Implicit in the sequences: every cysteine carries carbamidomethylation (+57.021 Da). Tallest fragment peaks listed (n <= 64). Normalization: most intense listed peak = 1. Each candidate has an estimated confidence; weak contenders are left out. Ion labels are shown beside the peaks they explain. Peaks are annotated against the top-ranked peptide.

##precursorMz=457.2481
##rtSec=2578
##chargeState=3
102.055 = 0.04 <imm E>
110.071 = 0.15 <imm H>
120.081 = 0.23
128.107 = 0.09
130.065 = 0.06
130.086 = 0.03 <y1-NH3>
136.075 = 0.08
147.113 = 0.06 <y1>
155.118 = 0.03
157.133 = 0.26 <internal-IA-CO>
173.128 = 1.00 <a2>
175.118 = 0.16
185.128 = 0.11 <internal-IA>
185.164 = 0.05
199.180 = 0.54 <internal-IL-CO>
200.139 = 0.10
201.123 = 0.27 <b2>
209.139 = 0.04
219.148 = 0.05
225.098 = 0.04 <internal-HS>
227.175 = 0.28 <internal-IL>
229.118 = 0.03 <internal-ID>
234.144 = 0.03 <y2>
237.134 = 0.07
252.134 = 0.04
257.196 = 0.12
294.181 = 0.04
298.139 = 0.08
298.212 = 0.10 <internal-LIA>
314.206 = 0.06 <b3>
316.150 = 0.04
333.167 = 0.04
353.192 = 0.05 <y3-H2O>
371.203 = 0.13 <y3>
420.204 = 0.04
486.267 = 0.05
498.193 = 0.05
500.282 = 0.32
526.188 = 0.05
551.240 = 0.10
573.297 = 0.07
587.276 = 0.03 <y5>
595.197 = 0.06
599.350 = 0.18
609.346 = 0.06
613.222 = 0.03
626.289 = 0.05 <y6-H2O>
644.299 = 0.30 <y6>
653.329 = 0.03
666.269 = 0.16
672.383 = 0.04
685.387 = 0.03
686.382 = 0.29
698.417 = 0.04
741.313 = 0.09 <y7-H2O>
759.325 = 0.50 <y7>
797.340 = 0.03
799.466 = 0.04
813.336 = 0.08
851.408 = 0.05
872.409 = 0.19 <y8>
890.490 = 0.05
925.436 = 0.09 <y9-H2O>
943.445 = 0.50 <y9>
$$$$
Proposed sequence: SILIAIDGSEHSK
Match confidence: very strong, 99%
Modified residues: none | Formula: C59H100N16O21 | Error: -1.8 ppm | Share of listed intensity explained: 61% | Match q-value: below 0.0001 | Precursor neutral mass: 1368.722 Da

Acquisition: The sample was taken from Schistosoma mansoni. Experimental condition: material: esophageal fragment of adult worm; time: adult, 45 days after mouse infection. The protease used was trypsin. The mass spectrometer was Q Exactive HF.